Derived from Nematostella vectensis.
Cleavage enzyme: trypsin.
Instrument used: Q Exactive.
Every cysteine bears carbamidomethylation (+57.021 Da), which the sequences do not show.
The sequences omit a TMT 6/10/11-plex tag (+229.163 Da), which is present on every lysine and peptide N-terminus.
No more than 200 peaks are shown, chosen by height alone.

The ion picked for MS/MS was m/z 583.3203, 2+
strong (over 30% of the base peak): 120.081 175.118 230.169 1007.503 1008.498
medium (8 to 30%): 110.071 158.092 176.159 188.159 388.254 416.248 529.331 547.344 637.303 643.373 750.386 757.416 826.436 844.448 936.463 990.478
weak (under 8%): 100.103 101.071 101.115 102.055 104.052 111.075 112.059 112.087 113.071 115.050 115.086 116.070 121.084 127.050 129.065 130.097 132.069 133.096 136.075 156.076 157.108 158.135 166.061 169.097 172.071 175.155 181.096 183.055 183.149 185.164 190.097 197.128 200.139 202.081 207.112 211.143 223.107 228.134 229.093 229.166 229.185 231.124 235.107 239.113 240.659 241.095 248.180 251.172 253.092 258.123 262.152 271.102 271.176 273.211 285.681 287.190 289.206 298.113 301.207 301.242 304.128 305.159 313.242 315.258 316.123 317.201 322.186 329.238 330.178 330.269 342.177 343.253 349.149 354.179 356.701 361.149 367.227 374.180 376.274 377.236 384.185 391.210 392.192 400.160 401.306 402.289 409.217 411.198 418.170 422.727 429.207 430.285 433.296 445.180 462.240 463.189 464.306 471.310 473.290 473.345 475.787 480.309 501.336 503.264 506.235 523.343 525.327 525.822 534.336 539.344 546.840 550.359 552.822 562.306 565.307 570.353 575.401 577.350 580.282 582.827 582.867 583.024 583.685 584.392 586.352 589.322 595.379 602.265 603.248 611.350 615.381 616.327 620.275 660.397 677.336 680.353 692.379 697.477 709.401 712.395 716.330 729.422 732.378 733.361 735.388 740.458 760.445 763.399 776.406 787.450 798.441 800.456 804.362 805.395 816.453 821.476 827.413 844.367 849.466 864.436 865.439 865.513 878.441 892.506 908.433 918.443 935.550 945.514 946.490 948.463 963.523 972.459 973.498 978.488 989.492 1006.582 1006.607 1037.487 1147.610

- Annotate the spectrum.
  112.087	immonium R-NH3
120.081	immonium F
121.084	immonium F iso1
157.108	y1-H2O
158.092	y1-NH3
175.118	y1
228.134	internal LGG
229.093	internal GGN
230.169	tag ion
305.159	y2-NH3
316.123	internal GGNS
322.186	y2
342.177	internal LGGN
349.149	internal NSF
388.254	a1
391.210	y3-H2O
392.192	y3-NH3
409.217	y3
416.248	b1
501.336	a2
506.235	y4-NH3
529.331	b2
580.282	y5
586.352	b3
615.381	a4
620.275	y6-NH3
637.303	y6
643.373	b4
729.422	a5
732.378	y7-H2O
733.361	y7-NH3
750.386	y7
757.416	b5
816.453	a6
826.436	b6-H2O
827.413	b6-NH3
844.448	b6
973.498	b7-H2O

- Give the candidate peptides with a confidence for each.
  1. WLGGNSFR | 99%

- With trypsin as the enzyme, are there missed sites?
  No site was missed.

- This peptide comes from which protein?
  EGF-like domain-containing protein (NEMVEDRAFT_v1g163145, A7RVA9), residues 360 to 367.